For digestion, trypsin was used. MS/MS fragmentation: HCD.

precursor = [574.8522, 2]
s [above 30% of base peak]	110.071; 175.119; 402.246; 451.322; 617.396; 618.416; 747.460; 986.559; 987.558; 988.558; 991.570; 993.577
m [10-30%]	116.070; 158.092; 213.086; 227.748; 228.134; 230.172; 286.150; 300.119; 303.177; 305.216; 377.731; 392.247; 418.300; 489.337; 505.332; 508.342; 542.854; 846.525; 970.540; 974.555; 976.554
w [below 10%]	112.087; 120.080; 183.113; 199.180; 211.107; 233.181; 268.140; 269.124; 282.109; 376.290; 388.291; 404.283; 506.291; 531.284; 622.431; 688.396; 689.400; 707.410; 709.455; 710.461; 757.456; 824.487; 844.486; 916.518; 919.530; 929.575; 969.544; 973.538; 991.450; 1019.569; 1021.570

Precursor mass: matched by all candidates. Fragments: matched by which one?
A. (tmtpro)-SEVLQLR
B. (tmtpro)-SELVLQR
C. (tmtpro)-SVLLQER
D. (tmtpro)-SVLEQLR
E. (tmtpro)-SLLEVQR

Best fit: E
Count of matched b and y ions: 3 for A, 5 for B, 3 for C, 3 for D and 10 for E.

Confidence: high, 98%
Peak identities: 175.119 [y1 +R]; 303.177 [y2 +Q]; 402.246 [y3 +V]; 531.284 [y4 +E]; 757.456 [y6 +LL]; 392.247 [b1 +(tmtpro)-S]; 505.332 [b2 +L]; 618.416 [b3 +L]; 747.460 [b4 +E]; 846.525 [b5 +V]; 158.092 [y1-NH3]; 286.150 [y2-NH3]; 112.087 [imm. R-NH3]; 305.216 [whole tag]